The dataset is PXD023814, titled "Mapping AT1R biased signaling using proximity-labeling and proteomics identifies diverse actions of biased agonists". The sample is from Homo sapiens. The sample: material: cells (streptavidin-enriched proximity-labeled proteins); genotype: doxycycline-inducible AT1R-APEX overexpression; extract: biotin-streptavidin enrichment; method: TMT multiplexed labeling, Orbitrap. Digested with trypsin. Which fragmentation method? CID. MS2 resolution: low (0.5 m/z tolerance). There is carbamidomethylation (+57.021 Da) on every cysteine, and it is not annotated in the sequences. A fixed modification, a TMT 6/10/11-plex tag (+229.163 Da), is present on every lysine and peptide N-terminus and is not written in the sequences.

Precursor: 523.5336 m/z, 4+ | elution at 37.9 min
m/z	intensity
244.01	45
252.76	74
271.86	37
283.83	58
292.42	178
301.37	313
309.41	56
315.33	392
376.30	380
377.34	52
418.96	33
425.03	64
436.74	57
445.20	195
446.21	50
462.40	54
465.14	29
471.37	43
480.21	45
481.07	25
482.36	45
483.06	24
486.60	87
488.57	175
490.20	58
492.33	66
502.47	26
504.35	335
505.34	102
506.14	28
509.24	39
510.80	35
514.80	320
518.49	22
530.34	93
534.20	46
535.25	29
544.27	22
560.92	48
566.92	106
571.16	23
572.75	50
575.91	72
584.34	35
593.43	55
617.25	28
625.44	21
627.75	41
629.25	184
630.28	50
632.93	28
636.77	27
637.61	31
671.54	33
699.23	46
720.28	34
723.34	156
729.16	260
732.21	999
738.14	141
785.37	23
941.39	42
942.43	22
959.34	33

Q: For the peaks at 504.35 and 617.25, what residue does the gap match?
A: The spacing of 112.90 matches leucine or isoleucine (L/I), whose residue mass is 113.08.

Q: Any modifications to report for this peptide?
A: No, there is none to report.

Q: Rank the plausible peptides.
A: TNPSPTNPFSSDLQK - very strong, 99%

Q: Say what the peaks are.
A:
315.33  b4++
376.30  y1
377.34  y1 isotope
445.20  b2
446.21  b2 isotope
504.35  y2
505.34  y2 isotope
566.92  y8-H2O++
575.91  y8++
617.25  y3
629.25  b4
630.28  b4 isotope
632.93  y9++
723.34  y11-NH3++ or y11-H2O++
732.21  y4 or y11++
738.14  b12++
941.39  b7
942.43  b7 isotope

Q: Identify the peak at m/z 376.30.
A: m/z 376.30 = y1; the last residue (K), charge 1+.

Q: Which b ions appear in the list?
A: b2, b4, b7 and b12.